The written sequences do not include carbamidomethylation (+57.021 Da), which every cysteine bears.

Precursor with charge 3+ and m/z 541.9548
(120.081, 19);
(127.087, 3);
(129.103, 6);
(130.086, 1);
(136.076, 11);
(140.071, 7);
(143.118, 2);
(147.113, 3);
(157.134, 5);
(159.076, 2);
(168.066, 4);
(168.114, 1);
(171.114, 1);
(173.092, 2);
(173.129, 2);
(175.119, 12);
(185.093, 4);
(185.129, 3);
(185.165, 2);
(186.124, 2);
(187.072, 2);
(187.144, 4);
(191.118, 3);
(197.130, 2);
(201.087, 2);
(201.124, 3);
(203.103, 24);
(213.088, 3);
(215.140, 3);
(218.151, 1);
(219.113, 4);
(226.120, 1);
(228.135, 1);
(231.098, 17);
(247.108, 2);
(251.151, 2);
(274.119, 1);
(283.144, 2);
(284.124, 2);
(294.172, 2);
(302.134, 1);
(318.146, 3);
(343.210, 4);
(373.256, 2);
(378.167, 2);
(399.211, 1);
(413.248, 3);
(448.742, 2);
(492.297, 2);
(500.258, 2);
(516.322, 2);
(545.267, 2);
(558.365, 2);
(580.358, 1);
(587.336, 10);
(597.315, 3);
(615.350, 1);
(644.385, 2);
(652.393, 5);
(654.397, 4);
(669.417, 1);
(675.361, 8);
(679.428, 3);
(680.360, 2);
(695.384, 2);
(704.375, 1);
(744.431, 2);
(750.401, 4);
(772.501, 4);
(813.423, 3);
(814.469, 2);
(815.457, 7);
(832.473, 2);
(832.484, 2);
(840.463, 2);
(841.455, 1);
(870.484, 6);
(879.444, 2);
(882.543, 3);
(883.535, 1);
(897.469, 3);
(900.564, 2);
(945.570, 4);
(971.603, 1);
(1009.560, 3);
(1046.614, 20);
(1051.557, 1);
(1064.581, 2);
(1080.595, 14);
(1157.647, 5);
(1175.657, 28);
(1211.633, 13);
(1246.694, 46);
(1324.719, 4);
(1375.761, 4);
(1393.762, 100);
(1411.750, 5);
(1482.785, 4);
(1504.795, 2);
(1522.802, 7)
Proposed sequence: TEFAETLYGLRPAR 0.99
PTMs: none; Molecular formula: C73H114N20O22; Theoretical neutral mass: 1622.8417 Da; Mass error: +0.6 ppm; Protein's organism: Enterobacter cloacae; Precursor neutral mass: 1622.843 Da; Order not shown by the fragments: G9-R11, P12-A13
Fragment assignments: imm. F at 120.081, imm. Y at 136.076, GL-CO internal at 143.118, GL internal at 171.114, AE-CO internal at 173.092, y1 at 175.119, TL-CO internal at 187.144, FA-CO internal at 191.118, TL-H2O internal at 197.130, AE internal at 201.087, a2 at 203.103, b2-H2O at 213.088, TL internal at 215.140, FA internal at 219.113, b2 at 231.098, AET-H2O internal at 284.124, AET internal at 302.134, y3 at 343.210, b3 at 378.167, y6-NH3 at 652.393, y6 at 669.417, y7-NH3 at 815.457, y7 at 832.484, y8 at 945.570, y9 at 1046.614, y10-H2O at 1157.647, y10 at 1175.657, y11 at 1246.694, y12-H2O at 1375.761, y12 at 1393.762, y13-H2O at 1504.795, y13 at 1522.802

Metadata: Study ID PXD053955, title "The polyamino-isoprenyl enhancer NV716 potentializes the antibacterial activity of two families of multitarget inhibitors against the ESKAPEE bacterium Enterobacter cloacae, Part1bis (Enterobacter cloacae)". Sample organism: Enterobacter cloacae. The sample: strain: ATCC 23355; material: cell lysate; extract: streptavidin enrichment of click-labelled proteins. The peptides result from digestion with trypsin. Recorded on Q Exactive Plus. Fragment peaks have been charge-reduced to 1+ wherever their charge could be determined.